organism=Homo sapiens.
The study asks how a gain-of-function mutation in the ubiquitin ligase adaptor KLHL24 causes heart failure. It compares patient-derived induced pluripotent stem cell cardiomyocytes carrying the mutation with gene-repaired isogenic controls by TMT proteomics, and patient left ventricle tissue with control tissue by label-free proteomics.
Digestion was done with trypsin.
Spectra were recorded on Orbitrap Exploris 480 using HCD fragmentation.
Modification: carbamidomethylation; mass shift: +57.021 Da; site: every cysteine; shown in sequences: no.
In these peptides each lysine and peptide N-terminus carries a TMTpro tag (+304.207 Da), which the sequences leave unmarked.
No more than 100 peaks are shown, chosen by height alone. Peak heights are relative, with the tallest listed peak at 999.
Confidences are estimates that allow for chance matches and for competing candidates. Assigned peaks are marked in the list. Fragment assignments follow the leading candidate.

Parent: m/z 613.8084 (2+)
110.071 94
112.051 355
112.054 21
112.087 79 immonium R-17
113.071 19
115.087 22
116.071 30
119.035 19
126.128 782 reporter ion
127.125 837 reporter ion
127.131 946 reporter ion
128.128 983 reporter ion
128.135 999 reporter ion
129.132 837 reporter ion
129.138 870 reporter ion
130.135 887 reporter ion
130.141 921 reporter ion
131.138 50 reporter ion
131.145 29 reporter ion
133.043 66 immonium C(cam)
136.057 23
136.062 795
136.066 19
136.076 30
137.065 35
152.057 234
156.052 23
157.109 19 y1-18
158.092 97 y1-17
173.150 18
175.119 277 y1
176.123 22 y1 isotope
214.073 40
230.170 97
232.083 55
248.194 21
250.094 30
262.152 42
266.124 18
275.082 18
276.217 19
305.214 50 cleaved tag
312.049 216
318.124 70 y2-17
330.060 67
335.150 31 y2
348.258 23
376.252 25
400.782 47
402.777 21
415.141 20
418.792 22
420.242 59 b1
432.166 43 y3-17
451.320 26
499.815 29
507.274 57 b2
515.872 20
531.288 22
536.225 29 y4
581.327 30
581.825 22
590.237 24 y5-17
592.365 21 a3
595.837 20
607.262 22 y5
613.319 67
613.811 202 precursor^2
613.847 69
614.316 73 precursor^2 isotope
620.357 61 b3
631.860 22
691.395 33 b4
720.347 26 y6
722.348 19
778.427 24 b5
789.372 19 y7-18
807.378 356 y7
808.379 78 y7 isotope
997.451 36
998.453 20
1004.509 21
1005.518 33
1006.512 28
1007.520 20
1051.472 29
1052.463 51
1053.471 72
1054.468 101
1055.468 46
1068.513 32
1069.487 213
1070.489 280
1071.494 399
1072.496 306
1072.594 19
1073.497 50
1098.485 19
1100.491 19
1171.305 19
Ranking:
1. DSIASNCR (confident)
Monoisotopic mass: 1225.6046 Da | Mass error: -1.9 ppm | Cleavages seen: 7 of 7 | Protein: Mitochondrial protein C2orf69 (C2orf69, Q8N8R5) | Species: Homo sapiens